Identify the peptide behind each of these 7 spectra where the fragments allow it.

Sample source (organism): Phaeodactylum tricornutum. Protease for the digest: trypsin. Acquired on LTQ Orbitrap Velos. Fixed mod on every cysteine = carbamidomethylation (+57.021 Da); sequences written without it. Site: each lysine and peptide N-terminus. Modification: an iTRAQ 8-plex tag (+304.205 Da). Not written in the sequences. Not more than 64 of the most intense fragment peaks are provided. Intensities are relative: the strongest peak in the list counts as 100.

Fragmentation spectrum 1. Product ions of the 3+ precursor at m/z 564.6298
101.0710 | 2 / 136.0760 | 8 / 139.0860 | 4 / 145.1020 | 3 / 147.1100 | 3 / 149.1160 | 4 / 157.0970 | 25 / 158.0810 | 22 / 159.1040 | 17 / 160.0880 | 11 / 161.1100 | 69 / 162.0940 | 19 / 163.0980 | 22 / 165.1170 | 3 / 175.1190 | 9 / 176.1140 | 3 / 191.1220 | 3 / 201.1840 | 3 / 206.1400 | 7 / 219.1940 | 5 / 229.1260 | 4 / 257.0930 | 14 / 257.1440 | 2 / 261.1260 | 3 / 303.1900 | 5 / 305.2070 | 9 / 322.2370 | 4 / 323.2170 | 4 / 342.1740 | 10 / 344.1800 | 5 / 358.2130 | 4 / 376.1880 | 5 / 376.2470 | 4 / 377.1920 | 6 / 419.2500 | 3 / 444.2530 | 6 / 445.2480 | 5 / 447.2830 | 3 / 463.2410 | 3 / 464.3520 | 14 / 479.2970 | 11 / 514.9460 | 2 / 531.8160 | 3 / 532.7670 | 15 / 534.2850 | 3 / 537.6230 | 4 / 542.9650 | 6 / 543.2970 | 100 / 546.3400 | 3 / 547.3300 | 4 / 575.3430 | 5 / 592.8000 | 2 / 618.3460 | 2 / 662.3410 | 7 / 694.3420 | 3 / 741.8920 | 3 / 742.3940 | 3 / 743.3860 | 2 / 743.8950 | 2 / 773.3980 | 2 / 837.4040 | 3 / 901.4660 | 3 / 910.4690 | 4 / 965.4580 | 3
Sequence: NAQM[Oxidation]PDRDGIVR [0.25]
Neutral mass: 1690.868 Da
Peak identities: y1 +R at 175.12, y6^2+ at 358.21, b1 +N at 419.25, b3 +AQ at 618.35, y8-17 at 910.47, y10-18^2+ at 592.80, precursor-64^3+ at 543.30, imm(Q) at 101.07

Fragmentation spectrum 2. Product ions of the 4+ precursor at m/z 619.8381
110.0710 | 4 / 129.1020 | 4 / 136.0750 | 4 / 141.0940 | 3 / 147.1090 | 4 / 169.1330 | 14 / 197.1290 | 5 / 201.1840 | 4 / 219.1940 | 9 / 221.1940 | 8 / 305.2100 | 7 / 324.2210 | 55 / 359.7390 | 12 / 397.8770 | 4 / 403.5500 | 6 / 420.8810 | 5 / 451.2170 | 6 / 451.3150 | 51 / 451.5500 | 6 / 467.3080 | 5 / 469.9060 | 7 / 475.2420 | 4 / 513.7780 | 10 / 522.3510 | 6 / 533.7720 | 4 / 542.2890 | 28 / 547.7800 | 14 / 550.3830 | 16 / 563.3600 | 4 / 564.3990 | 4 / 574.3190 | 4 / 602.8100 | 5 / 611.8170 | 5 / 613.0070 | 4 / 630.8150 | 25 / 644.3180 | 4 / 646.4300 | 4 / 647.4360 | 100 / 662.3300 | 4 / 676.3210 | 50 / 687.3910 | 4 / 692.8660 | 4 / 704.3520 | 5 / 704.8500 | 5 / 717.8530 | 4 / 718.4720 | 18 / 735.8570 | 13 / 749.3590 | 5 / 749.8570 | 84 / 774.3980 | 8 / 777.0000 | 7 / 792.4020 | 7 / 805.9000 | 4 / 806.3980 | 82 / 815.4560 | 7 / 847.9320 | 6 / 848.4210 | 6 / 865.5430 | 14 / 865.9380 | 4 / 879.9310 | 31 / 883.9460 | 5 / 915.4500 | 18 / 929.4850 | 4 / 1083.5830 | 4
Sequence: SM[Oxidation]IRDNGPCFLFAPVK [0.98]
Matched intensity: 66% | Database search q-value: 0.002 | Neutral mass: 2475.323 Da
Peak identities: y1 +K at 451.32, y2 +V at 550.38, y3 +P at 647.44, y3^2+ at 324.22, y4 +A at 718.47, y4^2+ at 359.74, y5 +F at 865.54, b7^2+ at 547.78, b9^2+ +PC at 676.32, b10^2+ +F at 749.86, b11^2+ +L at 806.40, b12^2+ +F at 879.93, b13^2+ +A at 915.45, PV-28 internal at 169.13, PV internal at 197.13, whole tag at 305.21

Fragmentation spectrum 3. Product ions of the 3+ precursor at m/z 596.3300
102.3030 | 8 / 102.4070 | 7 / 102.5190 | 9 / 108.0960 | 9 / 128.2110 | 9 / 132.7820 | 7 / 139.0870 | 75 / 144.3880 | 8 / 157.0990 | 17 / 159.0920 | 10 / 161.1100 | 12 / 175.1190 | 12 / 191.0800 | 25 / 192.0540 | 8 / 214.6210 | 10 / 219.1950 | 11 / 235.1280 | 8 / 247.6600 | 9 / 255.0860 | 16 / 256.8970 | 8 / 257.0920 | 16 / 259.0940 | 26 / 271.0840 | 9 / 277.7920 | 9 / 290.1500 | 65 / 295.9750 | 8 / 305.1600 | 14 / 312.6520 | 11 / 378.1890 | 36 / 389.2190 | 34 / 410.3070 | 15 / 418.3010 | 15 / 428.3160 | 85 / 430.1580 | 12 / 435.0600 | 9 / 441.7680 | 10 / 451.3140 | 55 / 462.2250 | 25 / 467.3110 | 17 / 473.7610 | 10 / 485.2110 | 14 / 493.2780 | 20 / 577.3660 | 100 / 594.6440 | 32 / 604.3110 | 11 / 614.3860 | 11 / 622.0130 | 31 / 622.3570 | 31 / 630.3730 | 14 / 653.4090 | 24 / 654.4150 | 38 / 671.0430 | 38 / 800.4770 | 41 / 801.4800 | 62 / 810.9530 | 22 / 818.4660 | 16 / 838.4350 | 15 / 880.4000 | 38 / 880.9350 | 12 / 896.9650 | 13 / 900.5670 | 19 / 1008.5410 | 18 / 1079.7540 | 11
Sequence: no peptide assigned
Neutral mass: 1785.968 Da

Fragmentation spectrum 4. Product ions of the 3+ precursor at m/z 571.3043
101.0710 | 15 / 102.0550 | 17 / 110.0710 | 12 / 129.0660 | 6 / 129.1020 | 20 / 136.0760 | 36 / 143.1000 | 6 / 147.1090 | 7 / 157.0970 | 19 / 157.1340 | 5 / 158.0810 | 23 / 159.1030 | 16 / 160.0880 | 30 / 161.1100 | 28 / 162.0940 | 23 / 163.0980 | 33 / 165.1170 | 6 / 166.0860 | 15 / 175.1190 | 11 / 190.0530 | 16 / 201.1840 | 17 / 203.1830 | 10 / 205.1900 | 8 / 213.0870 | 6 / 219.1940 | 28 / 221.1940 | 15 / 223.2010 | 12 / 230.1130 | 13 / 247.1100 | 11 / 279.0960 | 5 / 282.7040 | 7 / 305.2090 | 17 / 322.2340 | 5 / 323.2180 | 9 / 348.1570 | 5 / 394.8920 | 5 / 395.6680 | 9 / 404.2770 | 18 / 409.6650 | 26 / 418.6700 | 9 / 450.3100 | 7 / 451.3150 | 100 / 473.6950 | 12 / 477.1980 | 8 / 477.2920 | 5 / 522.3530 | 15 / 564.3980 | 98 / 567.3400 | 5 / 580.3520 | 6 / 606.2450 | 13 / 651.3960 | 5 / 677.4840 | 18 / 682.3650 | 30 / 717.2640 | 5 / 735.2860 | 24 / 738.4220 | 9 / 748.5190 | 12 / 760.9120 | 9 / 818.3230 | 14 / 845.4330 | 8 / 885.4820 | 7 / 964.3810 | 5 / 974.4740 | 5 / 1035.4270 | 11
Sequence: VYDYESEAK [0.99]
Matched intensity: 26% | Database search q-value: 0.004 | Neutral mass: 1710.891 Da
Peak identities: y1 +K at 451.32, y2 +A at 522.35, y3 +E at 651.40, y4 +S at 738.42, b1 +V at 404.28, b2 +Y at 567.34, b3 +D at 682.37, b4 +Y at 845.43, b5 +E at 974.47, imm(E) at 102.06, imm(Y) at 136.08, whole tag at 305.21

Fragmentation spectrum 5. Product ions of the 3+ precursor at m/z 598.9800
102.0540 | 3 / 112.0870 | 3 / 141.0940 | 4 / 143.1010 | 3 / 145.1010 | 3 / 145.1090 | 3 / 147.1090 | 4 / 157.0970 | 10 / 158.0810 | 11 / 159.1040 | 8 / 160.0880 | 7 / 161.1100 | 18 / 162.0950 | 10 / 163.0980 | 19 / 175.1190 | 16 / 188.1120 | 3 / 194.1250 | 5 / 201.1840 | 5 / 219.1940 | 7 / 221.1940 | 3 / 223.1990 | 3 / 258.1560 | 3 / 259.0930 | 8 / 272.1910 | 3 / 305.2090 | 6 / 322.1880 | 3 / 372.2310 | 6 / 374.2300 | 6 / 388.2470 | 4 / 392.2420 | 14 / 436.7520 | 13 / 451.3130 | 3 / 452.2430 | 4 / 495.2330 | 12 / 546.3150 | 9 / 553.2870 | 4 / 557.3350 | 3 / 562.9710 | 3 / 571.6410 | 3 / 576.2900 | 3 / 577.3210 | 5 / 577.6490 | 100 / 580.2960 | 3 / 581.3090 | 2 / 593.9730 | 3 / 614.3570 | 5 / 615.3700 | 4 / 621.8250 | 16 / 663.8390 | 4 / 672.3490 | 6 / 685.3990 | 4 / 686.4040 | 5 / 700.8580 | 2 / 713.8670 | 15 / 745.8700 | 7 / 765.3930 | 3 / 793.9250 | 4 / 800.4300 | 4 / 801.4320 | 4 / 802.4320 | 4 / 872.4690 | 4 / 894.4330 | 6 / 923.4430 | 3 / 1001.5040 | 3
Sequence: M[Oxidation]TPTGDEAEVLRR [0.65]
Neutral mass: 1793.918 Da
Peak identities: y1 +R at 175.12, y4^2+ +VLR at 272.19, y6^2+ +AE at 372.23, y7^2+ +E at 436.75, y11^2+ at 621.83, y12^2+ +T at 672.35, b1 +M[Oxidation] at 452.24, b2 +T at 553.29, b6 at 923.44, y12-17^2+ at 663.84, precursor-64^3+ at 577.65, imm(E) at 102.05, imm(R-17) at 112.09

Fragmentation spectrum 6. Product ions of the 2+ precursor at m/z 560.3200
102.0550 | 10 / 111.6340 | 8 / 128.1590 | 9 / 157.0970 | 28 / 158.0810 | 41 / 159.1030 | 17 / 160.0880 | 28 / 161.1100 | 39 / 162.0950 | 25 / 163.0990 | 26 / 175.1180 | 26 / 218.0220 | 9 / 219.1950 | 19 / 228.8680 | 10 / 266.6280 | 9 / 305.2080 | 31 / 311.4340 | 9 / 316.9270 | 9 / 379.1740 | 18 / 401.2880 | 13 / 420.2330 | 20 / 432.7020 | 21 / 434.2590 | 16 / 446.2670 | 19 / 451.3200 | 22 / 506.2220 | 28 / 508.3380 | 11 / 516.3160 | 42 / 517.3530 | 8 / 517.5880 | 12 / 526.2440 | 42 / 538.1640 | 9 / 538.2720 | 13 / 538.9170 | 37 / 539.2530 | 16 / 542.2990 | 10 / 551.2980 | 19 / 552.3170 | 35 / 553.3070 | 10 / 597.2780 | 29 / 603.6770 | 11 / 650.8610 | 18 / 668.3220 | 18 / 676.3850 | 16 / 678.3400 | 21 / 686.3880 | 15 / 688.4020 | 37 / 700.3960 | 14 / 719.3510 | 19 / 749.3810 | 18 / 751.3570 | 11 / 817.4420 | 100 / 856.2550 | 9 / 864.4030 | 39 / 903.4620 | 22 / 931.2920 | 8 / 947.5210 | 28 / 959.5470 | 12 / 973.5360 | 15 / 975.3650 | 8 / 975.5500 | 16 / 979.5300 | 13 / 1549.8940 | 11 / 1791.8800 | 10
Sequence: DSPDIIR [0.40]
Neutral mass: 1118.625 Da
Peak identities: y1 +R at 175.12, y3 +II at 401.29, y4 +D at 516.32, y6 +SP at 700.40, b1 +D at 420.23, b4 +SPD at 719.35

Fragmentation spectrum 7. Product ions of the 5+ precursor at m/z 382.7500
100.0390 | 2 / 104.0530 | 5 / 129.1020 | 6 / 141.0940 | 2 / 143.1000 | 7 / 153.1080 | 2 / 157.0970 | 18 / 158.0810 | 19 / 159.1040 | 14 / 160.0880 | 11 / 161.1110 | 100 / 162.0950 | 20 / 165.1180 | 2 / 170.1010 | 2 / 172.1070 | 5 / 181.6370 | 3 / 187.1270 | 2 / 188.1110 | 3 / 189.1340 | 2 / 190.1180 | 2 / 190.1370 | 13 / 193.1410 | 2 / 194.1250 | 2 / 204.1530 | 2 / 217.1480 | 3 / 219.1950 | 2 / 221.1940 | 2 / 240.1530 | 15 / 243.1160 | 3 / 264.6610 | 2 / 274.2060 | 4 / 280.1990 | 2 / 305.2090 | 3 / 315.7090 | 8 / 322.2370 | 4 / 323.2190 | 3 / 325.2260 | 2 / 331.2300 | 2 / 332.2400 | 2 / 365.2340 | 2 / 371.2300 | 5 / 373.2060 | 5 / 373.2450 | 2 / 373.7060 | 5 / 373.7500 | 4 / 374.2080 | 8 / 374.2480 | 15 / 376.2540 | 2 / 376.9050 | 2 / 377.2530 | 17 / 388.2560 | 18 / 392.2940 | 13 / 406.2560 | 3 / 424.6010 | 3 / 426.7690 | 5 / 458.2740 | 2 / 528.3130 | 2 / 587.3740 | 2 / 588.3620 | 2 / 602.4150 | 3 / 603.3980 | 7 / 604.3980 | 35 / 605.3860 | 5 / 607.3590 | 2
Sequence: not identified
Neutral mass: 1908.714 Da